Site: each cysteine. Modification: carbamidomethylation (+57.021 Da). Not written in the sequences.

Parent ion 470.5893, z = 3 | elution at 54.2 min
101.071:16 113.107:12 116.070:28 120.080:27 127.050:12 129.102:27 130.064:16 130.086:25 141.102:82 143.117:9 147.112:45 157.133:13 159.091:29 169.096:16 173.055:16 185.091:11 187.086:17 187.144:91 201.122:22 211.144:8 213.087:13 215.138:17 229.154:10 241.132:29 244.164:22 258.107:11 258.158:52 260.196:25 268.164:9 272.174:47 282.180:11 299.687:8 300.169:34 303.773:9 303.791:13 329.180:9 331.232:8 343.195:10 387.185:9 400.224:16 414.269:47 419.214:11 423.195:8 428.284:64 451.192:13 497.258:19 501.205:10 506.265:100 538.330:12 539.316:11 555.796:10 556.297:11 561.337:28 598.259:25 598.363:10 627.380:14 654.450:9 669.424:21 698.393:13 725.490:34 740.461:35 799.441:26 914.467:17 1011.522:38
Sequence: IWVPDTHFPGIK - 99%
Chemical formula: C69H100N16O16
Calculated monoisotopic mass: 1408.7503 Da
Precursor mass error: -3.0 ppm
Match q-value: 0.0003
Order not fixed by the main ion series: I1-W2, P9-G10
Matched peaks: 506.27 [y9^2+], 272.17 [a2], 414.27 [y4], 147.11 [y1], 1011.52 [y9], 300.17 [b2], 159.09 [immonium W], 561.34 [y5], 120.08 [immonium F], 129.10 [y1-H2O], 799.44 [y7], 598.26 [internal PDTHF], 260.20 [y2], 130.09 [y1-NH3], 497.26 [y9-H2O^2+], 914.47 [y8], 400.22 [y7^2+], 451.19 [internal PDTH], 698.39 [y6], 556.30 [y10^2+ 13C], 555.80 [y10^2+], 501.21 [internal DTHF], 268.16 [internal PGI]

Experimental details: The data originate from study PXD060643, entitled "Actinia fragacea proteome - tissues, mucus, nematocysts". Sample from Actinia fragacea. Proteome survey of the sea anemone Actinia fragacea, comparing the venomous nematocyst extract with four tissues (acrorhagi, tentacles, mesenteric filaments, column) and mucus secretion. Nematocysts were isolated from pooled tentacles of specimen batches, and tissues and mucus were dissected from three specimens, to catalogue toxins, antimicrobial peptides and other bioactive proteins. Sample details: extract: SDT buffer protein extract, trypsin digest. Proteolysis was carried out with trypsin. Instrument = Q Exactive HF; fragmentation = HCD.